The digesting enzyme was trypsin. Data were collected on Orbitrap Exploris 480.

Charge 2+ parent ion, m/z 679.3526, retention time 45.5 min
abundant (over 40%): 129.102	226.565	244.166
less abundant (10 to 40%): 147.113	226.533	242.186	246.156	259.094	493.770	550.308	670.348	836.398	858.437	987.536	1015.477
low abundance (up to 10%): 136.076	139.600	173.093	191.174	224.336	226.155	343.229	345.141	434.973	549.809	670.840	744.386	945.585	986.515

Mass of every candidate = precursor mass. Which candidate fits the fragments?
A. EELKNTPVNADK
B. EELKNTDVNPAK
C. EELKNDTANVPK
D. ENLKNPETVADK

Pick C, EELKNDTANVPK. The matched b and y ions number 7 for A, 7 for B, 10 for C and 1 for D.

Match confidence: 99%
Labelled peaks: y1-H2O = 129.102, y1 = 147.113, internal TA = 173.093, y2-H2O = 226.155, internal LK = 242.186, y2 = 244.166, b2 = 259.094, y3 = 343.229, y9^2 = 493.770, y10^2 = 550.308, parent-H2O^2 = 670.348, parent-NH3^2 = 670.840, y7 = 744.386, y8 = 858.437, y9 = 986.515, b9 = 1015.477